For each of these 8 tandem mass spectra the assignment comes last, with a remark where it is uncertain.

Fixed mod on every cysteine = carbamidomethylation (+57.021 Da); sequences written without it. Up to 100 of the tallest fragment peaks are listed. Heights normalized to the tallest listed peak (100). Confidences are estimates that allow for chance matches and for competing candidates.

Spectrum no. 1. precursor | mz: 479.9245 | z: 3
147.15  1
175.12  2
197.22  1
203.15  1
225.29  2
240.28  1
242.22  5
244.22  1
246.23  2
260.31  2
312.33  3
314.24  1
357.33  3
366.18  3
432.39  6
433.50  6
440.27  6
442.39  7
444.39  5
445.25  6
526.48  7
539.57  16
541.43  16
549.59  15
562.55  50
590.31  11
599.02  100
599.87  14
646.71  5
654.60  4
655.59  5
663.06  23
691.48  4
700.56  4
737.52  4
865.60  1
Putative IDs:
* LKDSEKENSFLK - 99%
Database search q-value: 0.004
Residues the ladder does not order: E7-L11
Fragment matches: 599.02 -> y10²⁺ | 663.06 -> y11²⁺ | 541.43 -> y9²⁺ | 442.39 -> y11³⁺ | 433.50 -> y7²⁺ | 444.39 -> b4 | 646.71 -> b11²⁺ | 737.52 -> y6 | 357.33 -> b3 | 865.60 -> y7

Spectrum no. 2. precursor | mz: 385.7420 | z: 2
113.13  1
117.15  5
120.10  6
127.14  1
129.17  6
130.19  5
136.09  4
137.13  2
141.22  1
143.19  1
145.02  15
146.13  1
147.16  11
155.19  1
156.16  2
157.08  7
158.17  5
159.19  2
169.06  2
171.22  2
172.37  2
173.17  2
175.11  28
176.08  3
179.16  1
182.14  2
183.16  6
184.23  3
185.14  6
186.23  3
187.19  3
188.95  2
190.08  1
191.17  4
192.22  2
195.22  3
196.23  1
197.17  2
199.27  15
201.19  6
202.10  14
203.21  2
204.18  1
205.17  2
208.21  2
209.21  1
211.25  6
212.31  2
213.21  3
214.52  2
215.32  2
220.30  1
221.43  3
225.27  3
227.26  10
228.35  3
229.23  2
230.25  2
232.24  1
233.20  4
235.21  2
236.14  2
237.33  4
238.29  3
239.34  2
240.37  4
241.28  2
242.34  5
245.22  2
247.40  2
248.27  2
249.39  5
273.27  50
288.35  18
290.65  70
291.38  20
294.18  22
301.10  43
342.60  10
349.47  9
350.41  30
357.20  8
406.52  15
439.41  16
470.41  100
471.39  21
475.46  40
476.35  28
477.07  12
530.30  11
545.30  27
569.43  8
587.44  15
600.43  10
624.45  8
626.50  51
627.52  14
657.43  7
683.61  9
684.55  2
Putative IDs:
* SGGVPLIK - 95%
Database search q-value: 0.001
Residues the ladder does not order: P5-I7
Fragment matches: 470.41 -> y4 | 626.50 -> y6 | 301.10 -> b4 | 471.39 -> y4 iso1 | 145.02 -> b2 | 627.52 -> y6 iso1 | 202.10 -> b3 | 147.16 -> y1 | 683.61 -> y7 | 569.43 -> y5 | 624.45 -> b7 | 129.17 -> y1-H2O | 117.15 -> a2 | 684.55 -> y7 iso1

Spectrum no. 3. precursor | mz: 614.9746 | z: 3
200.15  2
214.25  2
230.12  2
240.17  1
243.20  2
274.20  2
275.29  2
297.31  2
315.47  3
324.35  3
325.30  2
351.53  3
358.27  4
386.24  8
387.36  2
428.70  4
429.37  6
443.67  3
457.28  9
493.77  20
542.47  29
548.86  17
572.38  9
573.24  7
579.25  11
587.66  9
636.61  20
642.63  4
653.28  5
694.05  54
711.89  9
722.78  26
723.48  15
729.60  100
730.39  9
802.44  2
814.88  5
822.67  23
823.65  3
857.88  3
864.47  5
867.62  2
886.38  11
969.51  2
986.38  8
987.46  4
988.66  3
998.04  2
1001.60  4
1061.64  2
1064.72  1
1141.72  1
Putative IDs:
* AGAWADAGRPSTPSEITR - 90%
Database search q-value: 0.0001
Residues the ladder does not order: A7-R9, P10-T12, P13-R18
Fragment matches: 729.60 -> y14²⁺ | 694.05 -> y13²⁺ | 822.67 -> y15²⁺ | 636.61 -> y12²⁺ | 548.86 -> y15³⁺ | 886.38 -> y17²⁺ | 457.28 -> b5 | 572.38 -> b6 or y10²⁺ | 386.24 -> b4 | 428.70 -> b9²⁺ | 358.27 -> a4 | 857.88 -> y16²⁺ | 387.36 -> b4 iso1 | 200.15 -> b3 | 1141.72 -> b12

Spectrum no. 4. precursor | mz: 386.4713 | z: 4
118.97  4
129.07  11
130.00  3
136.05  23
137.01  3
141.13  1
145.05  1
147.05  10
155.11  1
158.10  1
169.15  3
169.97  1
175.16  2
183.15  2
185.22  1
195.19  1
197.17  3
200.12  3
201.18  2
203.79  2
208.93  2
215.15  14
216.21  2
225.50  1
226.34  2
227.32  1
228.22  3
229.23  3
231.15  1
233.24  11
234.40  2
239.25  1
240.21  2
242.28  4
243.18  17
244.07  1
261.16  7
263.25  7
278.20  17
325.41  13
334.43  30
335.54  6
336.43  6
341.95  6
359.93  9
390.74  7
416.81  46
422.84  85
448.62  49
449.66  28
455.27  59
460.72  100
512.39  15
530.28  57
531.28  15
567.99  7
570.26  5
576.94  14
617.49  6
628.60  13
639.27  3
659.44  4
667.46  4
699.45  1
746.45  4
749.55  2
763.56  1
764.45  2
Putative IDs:
* KAVRLNPEDPYLK - 80%
Fragment matches: 422.84 -> y3 | 455.27 -> b4 or b8²⁺ | 448.62 -> y11³⁺ | 136.05 -> imm(Y) | 512.39 -> b9²⁺ | 147.05 -> y1 | 200.12 -> b2

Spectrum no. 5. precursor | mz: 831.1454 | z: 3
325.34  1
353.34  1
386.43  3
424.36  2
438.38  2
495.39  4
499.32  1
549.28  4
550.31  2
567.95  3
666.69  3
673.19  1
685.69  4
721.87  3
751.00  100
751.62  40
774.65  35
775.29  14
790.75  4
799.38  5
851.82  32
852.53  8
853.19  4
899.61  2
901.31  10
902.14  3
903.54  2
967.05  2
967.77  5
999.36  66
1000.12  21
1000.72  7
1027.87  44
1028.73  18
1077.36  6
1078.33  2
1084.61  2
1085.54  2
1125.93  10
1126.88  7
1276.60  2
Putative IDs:
* VAAPVGPVVPTPTVLPM[Oxidation]GAPVPRPR - 90%
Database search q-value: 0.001
Residues the ladder does not order: V1-A3, P7-V8, P10-A19, P20-R25
Fragment matches: 751.00 -> y22³⁺ | 999.36 -> y19²⁺ | 1027.87 -> y20²⁺ | 774.65 -> y7-H2O or y23³⁺ | 851.82 -> y16²⁺ | 901.31 -> y17²⁺ | 1125.93 -> y22²⁺ | 1077.36 -> y21²⁺ | 790.75 -> b9 | 685.69 -> y20³⁺ | 495.39 -> b6 | 721.87 -> y6 | 666.69 -> y19³⁺

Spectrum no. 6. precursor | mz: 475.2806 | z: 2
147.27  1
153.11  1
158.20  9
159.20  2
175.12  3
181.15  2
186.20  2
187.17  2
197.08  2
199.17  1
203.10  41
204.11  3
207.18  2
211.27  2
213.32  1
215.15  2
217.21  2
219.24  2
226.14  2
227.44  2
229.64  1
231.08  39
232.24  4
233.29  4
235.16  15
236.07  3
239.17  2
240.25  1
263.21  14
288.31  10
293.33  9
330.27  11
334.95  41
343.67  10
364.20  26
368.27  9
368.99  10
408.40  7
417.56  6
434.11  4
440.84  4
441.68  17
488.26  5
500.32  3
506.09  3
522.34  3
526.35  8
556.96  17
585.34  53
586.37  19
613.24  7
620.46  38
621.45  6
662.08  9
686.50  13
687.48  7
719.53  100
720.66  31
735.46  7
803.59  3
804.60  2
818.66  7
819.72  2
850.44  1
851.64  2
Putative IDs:
* MVVFVVQK - 75%
Fragment matches: 719.53 -> y6 | 203.10 -> a2 | 231.08 -> b2 | 620.46 -> y5 | 720.66 -> y6 iso1 | 330.27 -> b3 | 818.66 -> y7 | 621.45 -> y5 iso1 | 803.59 -> b7 | 819.72 -> y7 iso1

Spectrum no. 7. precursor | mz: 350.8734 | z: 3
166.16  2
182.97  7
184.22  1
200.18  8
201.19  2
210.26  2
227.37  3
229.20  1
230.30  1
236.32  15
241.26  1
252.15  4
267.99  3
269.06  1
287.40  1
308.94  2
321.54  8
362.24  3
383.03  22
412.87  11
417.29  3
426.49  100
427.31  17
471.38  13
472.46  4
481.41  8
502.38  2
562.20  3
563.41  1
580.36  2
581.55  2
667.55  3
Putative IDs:
* AQSPPVPARK - 99%
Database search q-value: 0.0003
Residues the ladder does not order: A1-Q2, P5-V6, P7-K10
Fragment matches: 426.49 -> y8²⁺ | 383.03 -> y7²⁺ | 236.32 -> y4²⁺ | 471.38 -> y4 | 200.18 -> b2 | 472.46 -> y4 iso1 | 417.29 -> y8-H2O²⁺ | 667.55 -> y6 | 580.36 -> b6

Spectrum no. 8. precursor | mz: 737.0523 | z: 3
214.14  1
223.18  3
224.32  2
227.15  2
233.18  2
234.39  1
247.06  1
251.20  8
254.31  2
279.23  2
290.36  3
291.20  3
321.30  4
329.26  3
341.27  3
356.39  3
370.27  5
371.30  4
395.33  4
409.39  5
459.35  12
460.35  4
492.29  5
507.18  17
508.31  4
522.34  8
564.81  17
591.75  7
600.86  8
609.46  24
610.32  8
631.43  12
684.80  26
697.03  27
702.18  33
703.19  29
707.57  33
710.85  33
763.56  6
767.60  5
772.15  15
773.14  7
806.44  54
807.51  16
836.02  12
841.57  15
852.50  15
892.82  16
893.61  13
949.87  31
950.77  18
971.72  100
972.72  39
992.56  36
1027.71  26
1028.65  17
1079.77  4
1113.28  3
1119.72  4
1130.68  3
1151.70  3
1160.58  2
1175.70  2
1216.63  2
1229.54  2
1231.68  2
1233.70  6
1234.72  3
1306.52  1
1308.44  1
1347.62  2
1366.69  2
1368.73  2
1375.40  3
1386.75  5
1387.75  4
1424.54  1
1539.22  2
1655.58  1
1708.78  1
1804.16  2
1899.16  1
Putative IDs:
* HLGTLQRPASRPGTTETSSGR - 90%
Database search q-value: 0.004
Residues the ladder does not order: H1-L2, G3-T4, Q6-R7, P8-R11, P12-E16, T17-S18, S19-R21
Fragment matches: 806.44 -> b7 | 992.56 -> y10 | 702.18 -> y14²⁺ | 1027.71 -> y20-H2O²⁺ | 609.46 -> b11²⁺ or y12-H2O²⁺ | 507.18 -> y5 | 807.51 -> b7 iso1 | 631.43 -> b18³⁺ | 251.20 -> b2 | 522.34 -> b5 | 409.39 -> b4 | 508.31 -> y5 iso1 | 223.18 -> a2 | 254.31 -> y5²⁺

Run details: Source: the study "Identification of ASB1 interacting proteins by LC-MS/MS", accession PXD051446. Organism of origin: Mus musculus. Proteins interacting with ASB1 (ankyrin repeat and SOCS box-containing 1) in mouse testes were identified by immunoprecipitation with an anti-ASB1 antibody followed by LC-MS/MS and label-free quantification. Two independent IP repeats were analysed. Protease: trypsin. Data were collected on LTQ Orbitrap Velos. Fragments were measured at unit resolution, so match them within 0.5 m/z.